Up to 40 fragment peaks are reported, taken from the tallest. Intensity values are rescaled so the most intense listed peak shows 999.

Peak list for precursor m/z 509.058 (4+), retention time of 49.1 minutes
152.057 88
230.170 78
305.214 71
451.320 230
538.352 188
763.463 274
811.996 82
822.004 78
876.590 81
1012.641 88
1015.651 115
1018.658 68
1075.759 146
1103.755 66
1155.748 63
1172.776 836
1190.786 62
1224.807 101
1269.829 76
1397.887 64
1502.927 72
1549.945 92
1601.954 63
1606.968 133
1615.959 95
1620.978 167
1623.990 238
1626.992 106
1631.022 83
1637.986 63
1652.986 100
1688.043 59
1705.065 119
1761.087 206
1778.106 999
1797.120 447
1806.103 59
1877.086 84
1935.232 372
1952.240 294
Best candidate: (+304.21)-K(+304.21)RPLS(+79.97)PQSK(+304.21) (confidence 99%)
Matched intensity: 30%
Source protein: Zinc finger CCCH domain-containing protein 18 (Zc3h18, Q0P678)
Protein positions: 884-892
Order taken from the database: K1-L4, P6-Q7
Ion assignments:
305.214 cleaved tag
451.320 y1
538.352 y2
763.463 y4
876.590 b2-NH3
1075.759 a4
1103.755 b4
1172.776 b5-H3PO4
1269.829 b6-H3PO4
1397.887 b7-H3PO4

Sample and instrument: The sample comes from Mus musculus. The digestion used trypsin. Tandem mass spectra were obtained on Orbitrap Fusion Lumos.